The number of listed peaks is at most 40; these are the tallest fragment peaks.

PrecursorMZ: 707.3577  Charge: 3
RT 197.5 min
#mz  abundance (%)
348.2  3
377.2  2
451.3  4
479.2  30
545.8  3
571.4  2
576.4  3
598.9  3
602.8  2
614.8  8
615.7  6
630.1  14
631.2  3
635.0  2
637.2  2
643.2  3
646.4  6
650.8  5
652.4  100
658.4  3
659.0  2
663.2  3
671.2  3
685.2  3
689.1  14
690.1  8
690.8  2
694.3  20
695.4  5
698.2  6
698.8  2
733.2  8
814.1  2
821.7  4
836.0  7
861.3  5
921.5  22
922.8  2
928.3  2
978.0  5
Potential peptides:
1) [+229.1629]-DGMSAEGLLRQPDAGNIF - 90%
Modifications: a TMT 6/10/11-plex tag on the N-terminus
Formula: C88[13C]4H147N24[15N]O30S
Mass error: -2.7 ppm
Intensity explained: 26%
Backbone bonds with an ion: 6 of 17
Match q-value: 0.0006
Protein match: Regucalcin (Rgn, Q03336)
Residues: 265-282
Specificity: one end was not made by the enzyme
Fragment ions: 630.1 is b10^2; 650.8 is y12^2; 694.3 is b11^2; 733.2 is y7; 836.0 is b14^2; 861.3 is y8; 921.5 is b16^2; 978.0 is b17^2

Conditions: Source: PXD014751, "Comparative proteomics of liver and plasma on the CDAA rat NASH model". The sample was prepared from Rattus norvegicus. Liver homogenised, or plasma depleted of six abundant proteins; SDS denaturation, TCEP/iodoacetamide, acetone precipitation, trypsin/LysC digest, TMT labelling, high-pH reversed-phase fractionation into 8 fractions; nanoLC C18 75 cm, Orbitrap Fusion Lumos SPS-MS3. Enzyme: trypsin. Which instrument and fragmentation? Orbitrap Fusion Lumos and CID. MS2 resolution: low (0.5 m/z tolerance).